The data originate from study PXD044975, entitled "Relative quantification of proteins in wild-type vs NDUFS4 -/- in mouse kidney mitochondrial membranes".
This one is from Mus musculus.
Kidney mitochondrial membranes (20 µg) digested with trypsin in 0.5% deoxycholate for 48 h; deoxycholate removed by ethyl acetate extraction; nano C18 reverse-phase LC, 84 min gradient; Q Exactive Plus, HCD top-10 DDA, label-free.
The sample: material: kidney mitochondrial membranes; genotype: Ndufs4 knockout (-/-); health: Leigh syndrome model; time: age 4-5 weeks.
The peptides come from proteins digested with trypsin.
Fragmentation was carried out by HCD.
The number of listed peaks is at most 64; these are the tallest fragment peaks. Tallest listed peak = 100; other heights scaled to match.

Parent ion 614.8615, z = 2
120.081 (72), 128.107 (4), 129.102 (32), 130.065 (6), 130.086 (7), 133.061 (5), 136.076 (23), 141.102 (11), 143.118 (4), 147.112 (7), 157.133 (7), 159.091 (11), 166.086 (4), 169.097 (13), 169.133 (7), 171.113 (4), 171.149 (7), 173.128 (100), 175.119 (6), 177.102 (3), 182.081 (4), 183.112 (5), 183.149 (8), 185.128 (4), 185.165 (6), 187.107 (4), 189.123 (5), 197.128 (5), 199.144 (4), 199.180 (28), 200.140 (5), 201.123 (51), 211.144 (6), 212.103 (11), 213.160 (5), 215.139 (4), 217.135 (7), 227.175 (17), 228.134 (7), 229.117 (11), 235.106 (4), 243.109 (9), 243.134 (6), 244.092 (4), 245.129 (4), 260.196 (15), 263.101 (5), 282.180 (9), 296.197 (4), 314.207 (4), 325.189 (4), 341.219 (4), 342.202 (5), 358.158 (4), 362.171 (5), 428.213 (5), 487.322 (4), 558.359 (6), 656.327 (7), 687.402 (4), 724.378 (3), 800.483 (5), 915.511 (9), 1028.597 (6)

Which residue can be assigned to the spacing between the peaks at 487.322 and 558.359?
Taking the difference yields 71.037, in agreement with alanine (A), residue mass 71.037.

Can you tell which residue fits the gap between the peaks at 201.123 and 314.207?
The observed gap, 113.084, agrees with the residue mass of leucine or isoleucine (L/I), 113.084.

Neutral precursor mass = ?
Taking the proton mass 1.00728 off the m/z and then multiplying by 2 gives 1227.708 Da.

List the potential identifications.
SLLDLEANIKL
How sure: high, 99%

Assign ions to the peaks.
173.128 [a2], 183.112 [b2-H2O], 201.123 [b2], 260.196 [y2], 296.197 [b3-H2O], 314.207 [b3], 342.202 [internal LLD], 358.158 [internal DLE], 428.213 [internal LEAN], 487.322 [y4], 558.359 [y5], 687.402 [y6], 724.378 [b7-H2O], 800.483 [y7], 915.511 [y8], 1028.597 [y9]